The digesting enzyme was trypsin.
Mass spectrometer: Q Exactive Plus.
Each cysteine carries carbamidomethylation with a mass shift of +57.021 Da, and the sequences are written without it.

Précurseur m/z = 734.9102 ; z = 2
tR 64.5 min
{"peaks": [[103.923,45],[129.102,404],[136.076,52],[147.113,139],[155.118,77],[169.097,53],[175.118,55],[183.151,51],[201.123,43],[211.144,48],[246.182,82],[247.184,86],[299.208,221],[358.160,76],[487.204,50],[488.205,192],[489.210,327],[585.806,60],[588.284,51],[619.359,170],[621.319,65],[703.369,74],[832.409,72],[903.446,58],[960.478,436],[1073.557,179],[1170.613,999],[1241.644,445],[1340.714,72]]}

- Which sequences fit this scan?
  * KVAPLGAELQESAR 99%

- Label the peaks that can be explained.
  169.10 (int AP) | 175.12 (y1) | 211.14 (b2-NH3) | 299.21 (b3) | 585.81 (y11++) | 621.32 (y12++) | 703.37 (y6) | 832.41 (y7) | 903.45 (y8) | 960.48 (y9) | 1073.56 (y10) | 1170.61 (y11) | 1241.64 (y12) | 1340.71 (y13)

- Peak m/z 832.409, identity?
  At m/z 832.409: y7, corresponding to the last 7 residues (ELQESAR), charge 1+.